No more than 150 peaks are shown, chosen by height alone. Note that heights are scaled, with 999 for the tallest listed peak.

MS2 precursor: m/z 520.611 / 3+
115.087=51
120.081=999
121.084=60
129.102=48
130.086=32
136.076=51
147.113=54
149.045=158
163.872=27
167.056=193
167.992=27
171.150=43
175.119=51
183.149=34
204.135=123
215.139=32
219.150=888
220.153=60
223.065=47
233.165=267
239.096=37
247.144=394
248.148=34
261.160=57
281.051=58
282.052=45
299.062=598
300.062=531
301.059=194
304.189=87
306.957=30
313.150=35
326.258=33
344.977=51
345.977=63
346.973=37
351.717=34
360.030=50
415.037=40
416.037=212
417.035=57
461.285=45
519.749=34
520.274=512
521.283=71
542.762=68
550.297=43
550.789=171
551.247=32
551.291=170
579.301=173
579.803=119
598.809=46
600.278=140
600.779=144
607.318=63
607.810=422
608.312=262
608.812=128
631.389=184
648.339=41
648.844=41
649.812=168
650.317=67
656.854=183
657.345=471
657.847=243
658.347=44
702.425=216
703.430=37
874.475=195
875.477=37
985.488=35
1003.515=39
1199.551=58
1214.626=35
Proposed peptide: FVVGGPQ(deam)GDAGLTGRK
P(correct): 0.98
Elemental formula: C68H110N20O22; Calculated monoisotopic mass: 1558.8104 Da; Matched intensity: 54%; Organism: Synechocystis sp.; Neutral mass: 1558.811 Da
Peak identities: 120.081 Imm-F | 121.084 Imm-F 13C | 129.102 y(1)-18 | 130.086 y(1)-17 | 147.113 y(1) | 215.139 int(LT) | 219.150 a(2) | 220.153 a(2) 13C | 247.144 b(2) | 248.148 b(2) 13C | 351.717 y(7)^2+ | 461.285 y(4) | 550.789 y(11)^2+ | 551.291 y(11)^2+ 13C | 579.301 y(12)^2+ | 579.803 y(12)^2+ 13C | 598.809 y(13)-18^2+ | 607.810 y(13)^2+ | 608.312 y(13)^2+ 13C | 608.812 y(13)^2+ 13C2 | 631.389 y(6) | 648.339 y(14)-18^2+ | 648.844 y(14)-18^2+ 13C | 657.345 y(14)^2+ | 657.847 y(14)^2+ 13C | 658.347 y(14)^2+ 13C2 | 702.425 y(7) | 703.430 y(7) 13C | 874.475 y(9) | 875.477 y(9) 13C | 1003.515 y(10)

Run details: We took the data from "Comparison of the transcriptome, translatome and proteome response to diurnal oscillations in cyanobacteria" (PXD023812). The sample comes from Synechocystis sp. PCC 6803 substr. GT-I. The peptides result from digestion with trypsin. Fragmentation: HCD; instrument: Q Exactive HF.